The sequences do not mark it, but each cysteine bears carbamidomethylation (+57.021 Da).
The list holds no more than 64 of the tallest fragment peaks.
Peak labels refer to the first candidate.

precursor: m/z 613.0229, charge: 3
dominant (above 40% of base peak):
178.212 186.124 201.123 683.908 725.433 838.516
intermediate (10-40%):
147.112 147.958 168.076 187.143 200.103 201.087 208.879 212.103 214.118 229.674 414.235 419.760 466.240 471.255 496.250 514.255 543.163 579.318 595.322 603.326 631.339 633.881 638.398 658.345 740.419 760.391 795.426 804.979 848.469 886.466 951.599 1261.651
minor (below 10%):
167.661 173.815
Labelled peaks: y1 147.112, y3^2 187.143, a2 201.123, y8^2 419.760, b3 471.255, y6 638.398, y13^2 683.908, y7 725.433, y14^2 804.979, y8 838.516, b7 886.466, y9 951.599
Leading candidate: DLK[GG]TSNLLLSHAGILK - secure, 99%
Elemental formula: C81H141N23O25
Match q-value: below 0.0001
Neutral mass: 1836.047 Da
Order not fixed by the main ion series: D1-L2, T4-L7, H11-G13

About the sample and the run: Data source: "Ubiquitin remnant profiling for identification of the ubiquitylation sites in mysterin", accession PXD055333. Sample species: Homo sapiens. Conditions of this sample: strain: HEK293T; material: cells; genotype: mysterin RING finger mutant (H4014N) overexpression; extract: K-ε-GG ubiquitin remnant peptide enrichment. Proteolysis: trypsin. Tandem mass spectra were obtained on Orbitrap Fusion Lumos by means of HCD fragmentation.